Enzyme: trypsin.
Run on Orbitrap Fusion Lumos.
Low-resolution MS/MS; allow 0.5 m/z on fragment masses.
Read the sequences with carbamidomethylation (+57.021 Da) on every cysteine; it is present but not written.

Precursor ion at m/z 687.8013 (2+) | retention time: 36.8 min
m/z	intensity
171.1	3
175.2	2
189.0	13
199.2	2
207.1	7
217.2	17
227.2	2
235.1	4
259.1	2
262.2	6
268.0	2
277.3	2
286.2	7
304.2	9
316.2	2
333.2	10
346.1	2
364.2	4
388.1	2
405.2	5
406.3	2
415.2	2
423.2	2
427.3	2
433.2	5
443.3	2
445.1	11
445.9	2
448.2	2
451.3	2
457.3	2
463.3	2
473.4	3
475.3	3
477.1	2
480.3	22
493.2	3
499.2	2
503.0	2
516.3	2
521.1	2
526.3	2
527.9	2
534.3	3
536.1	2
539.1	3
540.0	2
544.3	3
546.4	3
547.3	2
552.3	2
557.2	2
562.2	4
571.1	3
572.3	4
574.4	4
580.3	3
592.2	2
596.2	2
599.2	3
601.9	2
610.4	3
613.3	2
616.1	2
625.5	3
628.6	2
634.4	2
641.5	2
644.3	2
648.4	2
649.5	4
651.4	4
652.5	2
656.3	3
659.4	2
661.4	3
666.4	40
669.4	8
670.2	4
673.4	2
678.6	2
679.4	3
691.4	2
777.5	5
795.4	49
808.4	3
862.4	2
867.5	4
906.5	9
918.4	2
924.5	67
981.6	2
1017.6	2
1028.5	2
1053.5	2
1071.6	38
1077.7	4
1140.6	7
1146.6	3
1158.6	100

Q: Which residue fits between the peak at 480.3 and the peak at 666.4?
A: It works out to 186.1, which fits tryptophan (W) (residue mass 186.1).

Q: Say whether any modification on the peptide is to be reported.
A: No, none to report.

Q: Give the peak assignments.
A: 175.2: y(1) +R; 262.2: y(2) +S; 333.2: y(3) +A; 480.3: y(4) +F; 666.4: y(5) +W; 795.4: y(6) +E; 924.5: y(7) +E; 1071.6: y(8) +F; 1158.6: y(9) +S; 644.3: y(10) 2+ +E; 217.2: b(2) +SE; 304.2: b(3) +S; 451.3: b(4) +F; 580.3: b(5) +E; 649.5: y(5)-NH3; 777.5: y(6)-H2O; 906.5: y(7)-H2O; 1140.6: y(9)-H2O; 286.2: b(3)-H2O; 433.2: b(4)-H2O; 562.2: b(5)-H2O; 189.0: a(2); 867.5: a(7)

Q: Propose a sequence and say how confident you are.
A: SESFEEWFASR
Reliability: 0.99
Next best: none close

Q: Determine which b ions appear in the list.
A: b2, b3, b4 and b5.

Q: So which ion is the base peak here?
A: Ion: y(9). m/z: 1158.6. Corresponds to the last 9 residues (SFEEWFASR), charge 1+.

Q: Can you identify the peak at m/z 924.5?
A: At m/z 924.5 the ion is y(7), which denotes the last 7 residues (EEWFASR), charge 1+.